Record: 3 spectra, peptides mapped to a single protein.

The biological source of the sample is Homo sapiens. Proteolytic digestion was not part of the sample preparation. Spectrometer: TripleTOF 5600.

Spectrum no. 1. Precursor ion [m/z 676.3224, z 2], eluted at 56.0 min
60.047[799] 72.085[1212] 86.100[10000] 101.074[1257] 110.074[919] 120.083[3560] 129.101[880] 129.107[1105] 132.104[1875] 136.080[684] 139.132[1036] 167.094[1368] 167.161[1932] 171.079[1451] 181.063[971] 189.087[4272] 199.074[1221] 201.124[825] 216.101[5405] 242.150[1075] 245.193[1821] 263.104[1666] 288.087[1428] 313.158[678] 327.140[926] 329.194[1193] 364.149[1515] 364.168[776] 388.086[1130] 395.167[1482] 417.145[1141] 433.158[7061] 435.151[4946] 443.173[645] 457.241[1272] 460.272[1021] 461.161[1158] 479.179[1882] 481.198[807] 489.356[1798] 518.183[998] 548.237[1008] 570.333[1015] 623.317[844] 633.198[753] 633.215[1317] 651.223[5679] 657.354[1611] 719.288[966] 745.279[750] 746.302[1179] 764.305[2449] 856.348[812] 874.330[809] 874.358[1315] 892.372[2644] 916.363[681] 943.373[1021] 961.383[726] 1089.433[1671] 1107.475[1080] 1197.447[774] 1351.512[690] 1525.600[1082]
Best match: SEFDGDLQSQLL
Confidence: near certain
Marked peaks:
ion	m/z
b(6)	651.223
FDGD internal	435.151
a(2)	189.087
imm. F	120.083
b(8)	892.372
b(7)	764.305
b(4)	479.179
y(1)	132.104
b(10)-H2O	1089.433
b(3)	364.149
b(6)-H2O	633.215
b(8)-H2O	874.358
LQSQ internal	457.241
b(2)-H2O	199.074
b(7)-H2O	746.302
b(4)-H2O	461.161
b(10)	1107.475
y(4)	460.272
y(5)-H2O	570.333
b(5)-H2O	518.183
b(9)-H2O	961.383

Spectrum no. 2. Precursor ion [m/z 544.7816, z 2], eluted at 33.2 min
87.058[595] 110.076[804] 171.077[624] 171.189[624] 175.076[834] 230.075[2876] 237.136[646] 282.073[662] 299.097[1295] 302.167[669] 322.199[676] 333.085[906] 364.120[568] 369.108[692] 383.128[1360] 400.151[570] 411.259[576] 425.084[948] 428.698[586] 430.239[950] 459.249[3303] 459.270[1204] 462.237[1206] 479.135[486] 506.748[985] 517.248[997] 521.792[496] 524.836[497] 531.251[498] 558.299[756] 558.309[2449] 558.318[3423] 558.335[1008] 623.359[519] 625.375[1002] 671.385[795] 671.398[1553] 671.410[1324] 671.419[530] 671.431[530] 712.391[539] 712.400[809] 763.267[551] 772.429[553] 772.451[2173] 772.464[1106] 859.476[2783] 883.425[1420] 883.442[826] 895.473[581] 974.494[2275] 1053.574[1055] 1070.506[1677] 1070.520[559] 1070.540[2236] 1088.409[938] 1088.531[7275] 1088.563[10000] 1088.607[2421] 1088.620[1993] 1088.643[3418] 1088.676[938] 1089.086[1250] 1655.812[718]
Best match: NDSTLVHRF
Confidence: near certain
Marked peaks:
ion	m/z
y(4)	558.318
y(3)	459.249
b(2)	230.075
y(7)	859.476
y(8)	974.494
y(6)	772.451
y(5)	671.398
b(3)-H2O	299.097
b(8)^2	462.237
y(7)^2	430.239
b(4)-H2O	400.151
b(5)	531.251

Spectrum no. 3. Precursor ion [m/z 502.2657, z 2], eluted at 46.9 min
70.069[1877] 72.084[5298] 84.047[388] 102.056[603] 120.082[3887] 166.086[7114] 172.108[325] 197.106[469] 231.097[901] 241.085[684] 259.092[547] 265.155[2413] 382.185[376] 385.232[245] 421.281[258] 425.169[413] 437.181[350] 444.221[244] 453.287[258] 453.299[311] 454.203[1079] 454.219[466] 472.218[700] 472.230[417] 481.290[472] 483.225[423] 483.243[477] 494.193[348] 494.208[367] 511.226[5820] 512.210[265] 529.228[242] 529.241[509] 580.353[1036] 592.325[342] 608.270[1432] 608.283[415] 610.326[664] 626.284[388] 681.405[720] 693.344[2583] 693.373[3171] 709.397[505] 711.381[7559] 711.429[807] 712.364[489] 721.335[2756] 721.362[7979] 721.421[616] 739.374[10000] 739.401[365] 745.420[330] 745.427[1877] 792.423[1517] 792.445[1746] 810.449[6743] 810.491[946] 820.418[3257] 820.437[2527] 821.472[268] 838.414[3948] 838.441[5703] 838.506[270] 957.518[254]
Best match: EEGRGPLVF
Confidence: near certain
Marked peaks:
ion	m/z
b(7)	739.374
b(7)-H2O	721.362
a(7)	711.381
y(1)	166.086
a(8)	810.449
b(5)-H2O	511.226
b(8)	838.441
imm. F	120.082
b(8)-H2O	820.437
y(2)	265.155
y(7)	745.427
b(4)-H2O	454.203
a(2)	231.097
b(4)	472.218
b(2)-H2O	241.085
a(1)	102.056
b(2)	259.092
b(5)	529.241
b(6)-H2O	608.283
b(6)	626.284
b(5)-NH3	512.210
a(4)	444.221

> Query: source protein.
E3 ubiquitin-protein ligase MYCBP2 (MYCBP2, O75592).